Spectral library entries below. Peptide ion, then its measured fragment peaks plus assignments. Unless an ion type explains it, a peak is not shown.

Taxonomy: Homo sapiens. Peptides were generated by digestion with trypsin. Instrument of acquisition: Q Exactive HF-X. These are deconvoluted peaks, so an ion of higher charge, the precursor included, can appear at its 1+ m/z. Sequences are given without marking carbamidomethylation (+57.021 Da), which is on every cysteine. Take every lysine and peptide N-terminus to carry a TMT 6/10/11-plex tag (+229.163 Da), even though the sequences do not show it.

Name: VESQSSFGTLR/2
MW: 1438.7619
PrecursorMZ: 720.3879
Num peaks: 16
120.0808 14 Imm-F
158.0925 15 y1-NH3+
175.1190 66 y1+
230.1703 100 cleaved tag
271.1765 8 y2-NH3+
301.2437 18 a1+
329.2386 17 b1+
458.2812 14 b2+
673.3729 7 b4+
711.3845 17 precursor-H2O++
760.4031 8 b5+
847.4365 13 b6+
982.4956 18 y9+
1051.5276 8 b8+
1111.5377 22 y10+
1152.5723 7 b9+
How sure: 99%

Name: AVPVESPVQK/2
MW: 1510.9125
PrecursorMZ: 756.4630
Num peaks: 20
169.1335 6 int. VP-CO
185.0920 5 int. SP
197.1286 7 int. VP
230.1703 71 cleaved tag
273.2126 15 a1+
301.2074 80 b1+
316.1503 5 int. VES
372.2812 32 a2+
376.2758 27 y1+
400.2757 79 b2+
504.3350 18 y2+
596.3975 7 b4+
700.4560 31 y4+
725.4390 10 b5+
787.4877 16 y5+
812.4704 6 b6+
916.5322 10 y6+
1112.6516 56 y8+
1211.7183 5 y9+
1511.9218 100 precursor+
How sure: 99%